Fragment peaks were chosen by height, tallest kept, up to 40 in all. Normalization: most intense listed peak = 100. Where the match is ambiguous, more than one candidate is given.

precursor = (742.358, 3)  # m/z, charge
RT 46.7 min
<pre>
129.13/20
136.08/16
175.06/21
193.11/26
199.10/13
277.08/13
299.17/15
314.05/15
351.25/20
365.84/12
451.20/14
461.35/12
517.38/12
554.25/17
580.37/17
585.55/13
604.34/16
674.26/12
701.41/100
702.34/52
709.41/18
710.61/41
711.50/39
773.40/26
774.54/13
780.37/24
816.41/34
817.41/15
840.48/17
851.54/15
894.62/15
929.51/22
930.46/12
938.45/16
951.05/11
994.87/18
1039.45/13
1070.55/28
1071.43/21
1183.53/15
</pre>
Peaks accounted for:
y1: 175.06
y5: 604.34
y6: 701.41
y6^2: 351.25
y7: 816.41
y8: 929.51
b10: 1070.55
b11: 1183.53
b2-NH3: 199.10
b3-H2O: 299.17
y6 M+1: 702.34
y7 M+1: 817.41
y8 M+1: 930.46
b10 M+1: 1071.43
Best hit: KSTSSDM[Oxidation]TSEILLDPAQTER
Match confidence: fairly confident, 90%
Theoretical neutral mass: 2224.0529 Da | Backbone bonds with an ion: 7 of 19 | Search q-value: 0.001

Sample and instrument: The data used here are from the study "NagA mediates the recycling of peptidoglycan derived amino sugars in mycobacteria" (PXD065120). The origin of the sample is Mycolicibacterium smegmatis. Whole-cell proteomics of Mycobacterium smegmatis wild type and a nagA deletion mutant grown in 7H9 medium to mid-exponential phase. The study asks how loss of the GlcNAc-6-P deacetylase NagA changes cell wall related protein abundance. Conditions of this sample: material: whole cells; medium: Middlebrook 7H9; time: mid-exponential phase (OD600 0.8); genotype: nagA deletion mutant. Digestion enzyme: trypsin. Which instrument? Orbitrap Fusion. Expect fragment mass errors of up to 0.5 m/z.